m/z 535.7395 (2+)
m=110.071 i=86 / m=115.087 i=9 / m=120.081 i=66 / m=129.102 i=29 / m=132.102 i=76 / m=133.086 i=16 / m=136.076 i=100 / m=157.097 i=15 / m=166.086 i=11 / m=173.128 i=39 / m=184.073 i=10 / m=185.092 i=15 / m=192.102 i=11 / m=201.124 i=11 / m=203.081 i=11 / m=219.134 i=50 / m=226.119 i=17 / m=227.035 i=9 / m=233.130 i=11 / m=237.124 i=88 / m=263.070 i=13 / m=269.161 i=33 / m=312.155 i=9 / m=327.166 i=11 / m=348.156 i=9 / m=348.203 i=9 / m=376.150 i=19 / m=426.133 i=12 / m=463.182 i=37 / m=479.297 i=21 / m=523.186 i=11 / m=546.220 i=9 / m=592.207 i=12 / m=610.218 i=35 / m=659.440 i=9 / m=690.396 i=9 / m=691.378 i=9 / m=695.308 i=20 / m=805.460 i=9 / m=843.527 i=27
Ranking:
  SPYDM(ox)LESI | 99%
PTMs: oxidation on M5
Formula: C46H71N9O18S
Monoisotopic mass: 1069.4638 Da
Error: +0.6 ppm
Share of listed intensity explained: 41%
Bonds covered: 6 of 8
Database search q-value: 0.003
Observed mass: 1069.464 Da
Order taken from the database: S1-P2, L6-E7
Identified fragments:
y1 132.102
imm(Y) 136.076
a2 157.097
b2 185.092
y2-H2O 201.124
y2 219.134
b3 348.156
int PYD 376.150
int YDM(ox) 426.133
b4 463.182
int PYDM(ox) 523.186
b5-CH4SO 546.220
b5-H2O 592.207
b5 610.218

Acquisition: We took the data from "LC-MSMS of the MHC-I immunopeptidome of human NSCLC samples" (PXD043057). The sample derives from Homo sapiens. Sample conditions: material: lung tumor tissue; clinical group: non-small cell lung carcinoma; extract: MHC class I immunoprecipitation (W6/32), eluted peptides. Which protease was used? None; the peptides were measured undigested. Acquisition instrument: orbitrap.